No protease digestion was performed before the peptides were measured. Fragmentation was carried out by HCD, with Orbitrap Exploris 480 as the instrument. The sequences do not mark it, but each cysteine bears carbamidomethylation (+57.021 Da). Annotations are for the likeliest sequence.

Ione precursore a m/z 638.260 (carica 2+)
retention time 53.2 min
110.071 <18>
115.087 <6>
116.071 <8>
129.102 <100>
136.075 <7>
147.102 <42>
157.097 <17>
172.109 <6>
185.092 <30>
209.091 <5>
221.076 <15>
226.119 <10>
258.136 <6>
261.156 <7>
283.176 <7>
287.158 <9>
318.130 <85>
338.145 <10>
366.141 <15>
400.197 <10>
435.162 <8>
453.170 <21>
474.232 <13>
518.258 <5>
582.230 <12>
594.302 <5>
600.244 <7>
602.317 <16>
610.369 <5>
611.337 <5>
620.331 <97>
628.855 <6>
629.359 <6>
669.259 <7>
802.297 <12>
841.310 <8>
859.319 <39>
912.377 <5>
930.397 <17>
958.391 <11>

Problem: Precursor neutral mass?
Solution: 1274.505 Da, the result of (m/z minus 1.00728) times 2.

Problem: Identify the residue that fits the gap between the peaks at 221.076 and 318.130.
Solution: Peak-to-peak difference 97.054; matches proline (P), residue mass 97.053.

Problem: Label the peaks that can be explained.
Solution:
  221.076 y2
  318.130 y3
  366.141 b3
  453.170 b4
  600.244 b5
  802.297 b7
  859.319 b8
  958.391 b9
  435.162 b4-H2O
  582.230 b5-H2O
  669.259 b6-H2O
  841.310 b8-H2O
  338.145 a3
  930.397 a9
  110.071 H immonium

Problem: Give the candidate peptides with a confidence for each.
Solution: [+42.0106]-ADHSFSDGVPSD
Estimated confidence: confident

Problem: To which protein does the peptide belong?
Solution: Nucleosome assembly protein 1-like 4 (NAP1L4, Q99733), residues 2 to 13.

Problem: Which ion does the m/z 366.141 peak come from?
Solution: m/z 366.141, ion b3, the first 3 residues (ADH), charge 1+.